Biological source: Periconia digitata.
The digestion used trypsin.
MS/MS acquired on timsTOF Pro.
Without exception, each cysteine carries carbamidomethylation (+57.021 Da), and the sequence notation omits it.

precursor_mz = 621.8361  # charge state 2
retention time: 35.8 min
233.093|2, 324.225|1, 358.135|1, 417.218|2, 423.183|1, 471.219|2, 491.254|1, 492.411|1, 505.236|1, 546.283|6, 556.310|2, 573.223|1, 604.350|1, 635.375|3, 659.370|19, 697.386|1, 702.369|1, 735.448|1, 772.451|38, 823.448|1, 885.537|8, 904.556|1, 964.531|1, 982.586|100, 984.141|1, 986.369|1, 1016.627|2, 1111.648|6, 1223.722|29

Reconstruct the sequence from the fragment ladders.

Precursor m/z 621.8361, charge 2+, neutral mass 1241.658 Da.

y series, read from the C-terminus, starting from water plus a proton (19.018):
y 546.283: +527.265 = residues not identified by this step
y 659.370: +113.087 = L/I
y 772.451: +113.081 = L/I
y 885.537: +113.086 = L/I
y 982.586: +97.049 = P
y 1111.648: +129.062 = E
Intact peptide (MH+) less the final y ion: 131.02 = M

For the b series, read from the N-terminus and start from a proton (1.007):
b 358.135: +357.128 = residues not identified by this step
b 471.219: +113.084 = L/I
b 697.386: +226.167 = a mass that would fit L/I + L/I
Spacing between the final b ion and MH+ minus water: 527.27 = residues not identified by this step

Reading, N- to C-terminus: MEPLLL[gap 527.265] (unresolved stretches are given as masses). Leu and Ile weigh the same, so both are written L.

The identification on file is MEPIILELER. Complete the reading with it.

- ELER: calculated 527.270, observed 527.265
Total: 1241.669 Da calculated, 1241.658 Da from the precursor.

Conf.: 99%
Peaks accounted for: 233.093 -> a2, 324.225 -> int. PII, 358.135 -> b3, 471.219 -> b4, 546.283 -> y4, 556.310 -> y9^2+, 659.370 -> y5, 697.386 -> b6, 772.451 -> y6, 885.537 -> y7, 982.586 -> y8, 1111.648 -> y9